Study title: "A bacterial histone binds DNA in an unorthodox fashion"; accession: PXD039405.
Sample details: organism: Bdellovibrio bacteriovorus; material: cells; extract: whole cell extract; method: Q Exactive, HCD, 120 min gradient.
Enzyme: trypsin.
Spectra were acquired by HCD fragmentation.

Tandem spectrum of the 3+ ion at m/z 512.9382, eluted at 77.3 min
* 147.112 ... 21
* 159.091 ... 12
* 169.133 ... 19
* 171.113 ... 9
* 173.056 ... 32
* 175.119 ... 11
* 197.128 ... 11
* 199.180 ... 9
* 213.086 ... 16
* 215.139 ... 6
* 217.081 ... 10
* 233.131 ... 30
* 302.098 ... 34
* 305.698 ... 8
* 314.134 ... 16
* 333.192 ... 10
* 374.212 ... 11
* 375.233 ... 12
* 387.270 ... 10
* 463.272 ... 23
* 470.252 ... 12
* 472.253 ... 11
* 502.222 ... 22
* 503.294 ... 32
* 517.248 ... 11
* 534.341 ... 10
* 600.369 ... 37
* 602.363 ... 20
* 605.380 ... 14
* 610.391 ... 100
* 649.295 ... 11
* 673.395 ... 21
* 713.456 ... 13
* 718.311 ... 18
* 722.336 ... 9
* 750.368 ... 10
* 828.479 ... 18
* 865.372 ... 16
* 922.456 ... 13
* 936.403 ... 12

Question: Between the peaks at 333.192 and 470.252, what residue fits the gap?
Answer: Gap: 137.060 | Match: histidine (H) | Residue mass: 137.059

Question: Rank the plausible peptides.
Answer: M[Oxidation]ILLQSIDHHWK
Assignment confidence: firm, 99%
Alternative assignments: nothing close

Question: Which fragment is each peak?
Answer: 147.112 is y1; 159.091 is Imm-W; 197.128 is b2-CH4SO; 233.131 is a2; 333.192 is y2; 374.212 is b3; 470.252 is y3; 517.248 is y8-NH3^2; 722.336 is y5; 922.456 is y7